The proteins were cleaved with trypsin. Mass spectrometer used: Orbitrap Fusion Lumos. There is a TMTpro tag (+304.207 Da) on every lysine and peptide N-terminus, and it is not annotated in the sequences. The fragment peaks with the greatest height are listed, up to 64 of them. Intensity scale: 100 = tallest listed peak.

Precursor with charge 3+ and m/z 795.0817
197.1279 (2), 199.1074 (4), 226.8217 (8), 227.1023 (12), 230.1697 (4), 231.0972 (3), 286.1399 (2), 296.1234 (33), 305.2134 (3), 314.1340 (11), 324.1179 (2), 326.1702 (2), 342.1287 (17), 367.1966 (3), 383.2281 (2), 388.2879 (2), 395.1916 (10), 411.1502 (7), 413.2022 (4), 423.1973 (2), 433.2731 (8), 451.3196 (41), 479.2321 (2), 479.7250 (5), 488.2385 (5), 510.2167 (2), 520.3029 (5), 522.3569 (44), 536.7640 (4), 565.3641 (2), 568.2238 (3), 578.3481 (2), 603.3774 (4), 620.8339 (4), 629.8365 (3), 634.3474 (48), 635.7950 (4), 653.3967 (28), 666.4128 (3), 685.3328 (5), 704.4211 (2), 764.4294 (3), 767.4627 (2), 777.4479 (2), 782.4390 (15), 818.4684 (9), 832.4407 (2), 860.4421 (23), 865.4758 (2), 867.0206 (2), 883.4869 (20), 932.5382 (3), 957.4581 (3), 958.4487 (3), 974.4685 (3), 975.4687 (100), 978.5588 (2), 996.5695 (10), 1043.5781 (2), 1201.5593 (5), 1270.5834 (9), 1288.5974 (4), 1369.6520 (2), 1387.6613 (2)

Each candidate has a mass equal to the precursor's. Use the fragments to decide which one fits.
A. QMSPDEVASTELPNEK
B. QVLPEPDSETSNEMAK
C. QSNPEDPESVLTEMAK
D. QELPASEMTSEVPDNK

(C)
Per candidate, the matched b and y ions number 2 for A, 5 for B, 14 for C and 4 for D.

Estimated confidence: 0.99
What each peak is:
int PE-CO	199.1074
int PE	227.1023
int TE	231.0972
int PES-H2O	296.1234
cleaved tag	305.2134
int PES	314.1340
int PED-H2O	324.1179
int PED	342.1287
int PESV	413.2022
b1	433.2731
y1	451.3196
b2	520.3029
y2	522.3569
int PEDPE	568.2238
b3	634.3474
y3	653.3967
y4-H2O	764.4294
y4	782.4390
b5	860.4421
y5-H2O	865.4758
y5	883.4869
b6-H2O	957.4581
b6-NH3	958.4487
b6	975.4687
y6-H2O	978.5588
y6	996.5695
b8	1201.5593
b9-H2O	1270.5834
b9	1288.5974
b10-H2O	1369.6520
b10	1387.6613